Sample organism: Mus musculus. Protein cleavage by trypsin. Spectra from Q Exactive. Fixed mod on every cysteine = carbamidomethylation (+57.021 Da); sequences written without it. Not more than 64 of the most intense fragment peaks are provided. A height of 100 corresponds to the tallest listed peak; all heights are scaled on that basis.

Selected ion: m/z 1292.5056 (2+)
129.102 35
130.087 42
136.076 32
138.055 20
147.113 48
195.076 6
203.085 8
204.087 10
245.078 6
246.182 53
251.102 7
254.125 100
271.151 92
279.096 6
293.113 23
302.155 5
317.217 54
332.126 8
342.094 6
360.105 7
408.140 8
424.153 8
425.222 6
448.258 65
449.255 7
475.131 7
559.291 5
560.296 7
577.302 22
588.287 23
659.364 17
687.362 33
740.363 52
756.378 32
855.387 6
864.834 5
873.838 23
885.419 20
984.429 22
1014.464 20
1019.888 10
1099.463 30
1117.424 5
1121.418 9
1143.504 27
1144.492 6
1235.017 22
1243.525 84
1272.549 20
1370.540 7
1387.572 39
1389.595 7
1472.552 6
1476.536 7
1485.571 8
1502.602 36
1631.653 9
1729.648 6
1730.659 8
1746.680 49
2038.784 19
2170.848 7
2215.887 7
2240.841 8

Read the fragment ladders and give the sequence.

The neutral mass is 2582.997 Da for the 2+ precursor at m/z 1292.5056.

The y series is read from the C-terminus and starts from water plus a proton (19.018):
y1 147.113: +128.095 = K
y2 246.182: +99.069 = V
y3 317.217: +71.035 = A
y4 448.258: +131.041 = M
y5 577.302: +129.044 = E
y6 740.363: +163.061 = Y
y7 855.387: +115.024 = D
y8 984.429: +129.042 = E
y9 1099.463: +115.034 = D
y? 1730.659: +631.196 = a gap that this step does not resolve
Going from the last y ion to the whole peptide (MH+): 853.34 = a gap that this step does not resolve

Series: b; read from: N-terminus; start: a proton (1.007):
b2 271.151: +270.144 = possibly N + R (order not shown)
b4 425.222: +154.071 = possibly G + P (order not shown)
b5 588.287: +163.065 = Y
b6 687.362: +99.075 = V
b? 1370.540: +683.178 = a gap that this step does not resolve
b? 1485.571: +115.031 = D
b? 1729.648: +244.077 = possibly D + E, or M(+15.99) + P (order not shown)

Across the two ladders, b 687.362 to the complement of y 1730.659: 166.99 = S(+79.97)
Across the two ladders, b 1370.540 to the complement of y 1730.659: 516.19 = a gap that this step does not resolve

Combined: <gap 270.144><gap 154.071>YVS(+79.97)<gap 516.19>DDEDYEMAVK. These steps give only the mass of each gap.

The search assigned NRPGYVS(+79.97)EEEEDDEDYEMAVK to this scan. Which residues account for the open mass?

Gap 270.144 -> NR (270.144)
Gap 154.071 -> PG (154.074)
Gap 516.19 -> EEEE (516.170)
Its calculated mass is 2583.000 Da, and the precursor gives 2582.997.

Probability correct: 99%
Matched peaks: b2-17 254.125, b2 271.151, precursor-98^2+ 1243.525, y4 448.258, y3 317.217, y2 246.182, y6 740.363, b15-98 1746.680, y1 147.113, y1-17 130.087, b12-98 1387.572, b13-98 1502.602, y1-18 129.102, b6 687.362, imm. Y 136.076, b7-98 756.378, y9 1099.463, b10-98 1143.504, int(YE) 293.113, b15-98^2+ 873.838, b5 588.287, y8 984.429, y5 577.302, b9-98 1014.464, b8-98 885.419, b11-98 1272.549, b17-98 2038.784, a6 659.364, b17-98^2+ 1019.888, b14-98 1631.653, int(MA) 203.085, int(EMA) 332.126, y14 1730.659, b12 1485.571, b19-98 2240.841, int(YEM) 424.153, int(EDY) 408.140, y19-98 2215.887, a5 560.296, b11 1370.540, int(DY-28) 251.102, int(EDD) 360.105, int(DDED) 475.131, int(ED) 245.078, int(EDD-18) 342.094, b4 425.222, int(DY) 279.096, y12 1472.552, y7 855.387, b14 1729.648, y5-18 559.291, int(MAV) 302.155